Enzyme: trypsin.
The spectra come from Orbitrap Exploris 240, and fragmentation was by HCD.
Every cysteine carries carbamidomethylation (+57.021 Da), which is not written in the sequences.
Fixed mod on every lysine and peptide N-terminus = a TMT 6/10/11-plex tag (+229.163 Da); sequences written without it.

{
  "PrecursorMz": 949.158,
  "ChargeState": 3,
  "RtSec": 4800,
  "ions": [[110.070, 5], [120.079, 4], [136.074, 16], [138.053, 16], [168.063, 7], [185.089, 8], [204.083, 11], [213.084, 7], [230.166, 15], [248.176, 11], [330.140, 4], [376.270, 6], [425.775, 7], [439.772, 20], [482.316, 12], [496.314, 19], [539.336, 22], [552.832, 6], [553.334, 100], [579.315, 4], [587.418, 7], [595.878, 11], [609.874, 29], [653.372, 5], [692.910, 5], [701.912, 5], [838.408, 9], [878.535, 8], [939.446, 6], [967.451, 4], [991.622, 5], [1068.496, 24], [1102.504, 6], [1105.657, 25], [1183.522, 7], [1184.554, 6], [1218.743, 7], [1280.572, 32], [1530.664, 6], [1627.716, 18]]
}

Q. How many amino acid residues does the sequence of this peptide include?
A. Its length is 19 residues.

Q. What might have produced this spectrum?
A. KYQLNLPSYPDTECVYRLQ
Conf.: 0.99

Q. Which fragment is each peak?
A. 136.07 -> imm Y; 185.09 -> internal-PS; 213.08 -> internal-PD; 230.17 -> tag ion; 439.77 -> b3^2; 496.31 -> b4^2; 553.33 -> b5^2; 579.32 -> y4; 587.42 -> b1; 609.87 -> b6^2; 692.91 -> b8-H2O^2; 701.91 -> b8^2; 838.41 -> y6; 878.54 -> b3; 967.45 -> y7; 991.62 -> b4; 1068.50 -> y8; 1105.66 -> b5; 1183.52 -> y9; 1218.74 -> b6; 1280.57 -> y10; 1530.66 -> y12; 1627.72 -> y13

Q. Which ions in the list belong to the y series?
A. y4, y6, y7, y8, y9, y10, y12 and y13.

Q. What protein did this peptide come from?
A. NAD(P)H-hydrate epimerase (Naxe, Q8K4Z3), residues 264 to 282.